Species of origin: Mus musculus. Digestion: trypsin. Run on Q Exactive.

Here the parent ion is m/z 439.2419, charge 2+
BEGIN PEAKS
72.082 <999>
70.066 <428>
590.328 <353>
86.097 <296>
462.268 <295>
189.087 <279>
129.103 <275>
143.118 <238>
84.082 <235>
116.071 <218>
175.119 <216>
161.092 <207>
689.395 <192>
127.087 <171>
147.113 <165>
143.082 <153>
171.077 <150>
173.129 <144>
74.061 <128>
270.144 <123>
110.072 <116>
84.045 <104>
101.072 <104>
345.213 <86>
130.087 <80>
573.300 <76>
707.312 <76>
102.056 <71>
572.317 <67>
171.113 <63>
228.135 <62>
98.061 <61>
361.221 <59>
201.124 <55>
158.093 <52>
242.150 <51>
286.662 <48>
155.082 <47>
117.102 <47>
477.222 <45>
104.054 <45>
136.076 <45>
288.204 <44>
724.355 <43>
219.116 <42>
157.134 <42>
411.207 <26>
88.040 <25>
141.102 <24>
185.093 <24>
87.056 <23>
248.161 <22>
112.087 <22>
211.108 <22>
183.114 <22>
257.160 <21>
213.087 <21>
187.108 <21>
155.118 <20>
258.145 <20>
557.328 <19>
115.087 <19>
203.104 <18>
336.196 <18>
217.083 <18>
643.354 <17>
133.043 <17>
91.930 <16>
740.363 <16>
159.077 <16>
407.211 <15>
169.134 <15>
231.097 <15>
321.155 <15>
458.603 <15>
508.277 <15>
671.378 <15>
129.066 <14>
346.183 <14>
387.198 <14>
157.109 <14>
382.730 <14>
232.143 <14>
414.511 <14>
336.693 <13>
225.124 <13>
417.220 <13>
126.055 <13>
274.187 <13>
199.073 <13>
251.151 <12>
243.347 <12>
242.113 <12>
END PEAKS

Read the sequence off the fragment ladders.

The 2+ precursor ion, m/z 439.2419, has neutral mass 876.469 Da.

y series, C-terminal residue first, counted from water plus a proton (19.018):
y1 175.119: +156.101 = R
y2 274.187: +99.068 = V
y3 361.221: +87.034 = S
y4 462.268: +101.047 = T
y5 590.328: +128.060 = Q
y6 689.395: +99.067 = V
From: last y ion; to: whole peptide (MH+); difference: 188.08 = possibly G + M, or S + T

From these steps alone: [188.08]VQTSVR.

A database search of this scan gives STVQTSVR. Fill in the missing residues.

The gap of 188.08 is ST, calculated 188.080.
Calculated mass 876.466 Da; observed 876.469 Da.

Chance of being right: 0.99
Peak identities: 72.08 [immonium V] | 74.06 [immonium T] | 84.05 [immonium Q-NH3] | 101.07 [immonium Q] | 112.09 [immonium R-NH3] | 157.11 [y1-H2O] | 158.09 [y1-NH3] | 161.09 [a2] | 171.08 [b2-H2O] | 173.13 [internal TV-CO] | 175.12 [y1] | 183.11 [internal TV-H2O] | 187.11 [internal SV] | 189.09 [b2] | 201.12 [internal TV] | 228.14 [internal VQ] | 257.16 [y2-NH3] | 270.14 [b3-H2O] | 274.19 [y2] | 286.66 [y5-H2O^2] | 336.20 [y6-H2O^2] | 361.22 [y3] | 462.27 [y4] | 572.32 [y5-H2O] | 573.30 [y5-NH3] | 590.33 [y5] | 671.38 [y6-H2O] | 689.40 [y6]